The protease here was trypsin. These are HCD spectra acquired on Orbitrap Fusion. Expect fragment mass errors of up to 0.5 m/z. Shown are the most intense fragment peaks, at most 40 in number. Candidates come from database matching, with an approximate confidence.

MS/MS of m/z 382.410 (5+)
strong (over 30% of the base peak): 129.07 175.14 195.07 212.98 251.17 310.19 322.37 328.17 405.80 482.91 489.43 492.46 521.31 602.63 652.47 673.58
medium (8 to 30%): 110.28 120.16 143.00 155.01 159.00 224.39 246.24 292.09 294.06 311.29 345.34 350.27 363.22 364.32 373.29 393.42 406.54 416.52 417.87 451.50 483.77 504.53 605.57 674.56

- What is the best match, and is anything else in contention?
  {"VLHPGLPDDPGHAIWKR": "99%"}

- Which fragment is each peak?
  110.28 is Imm-H, 159.00 is Imm-W, 175.14 is y(1), 224.39 is b(4)^2+, 322.37 is a(3), 350.27 is b(3), 482.91 is y(8)^2+, 489.43 is y(3), 504.53 is b(5), 521.31 is b(10)^2+, 602.63 is y(4), 673.58 is y(5), 674.56 is y(5) isotope

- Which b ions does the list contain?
  b3, b4, b5 and b10.

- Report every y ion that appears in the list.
  y1, y3, y4, y5 and y8.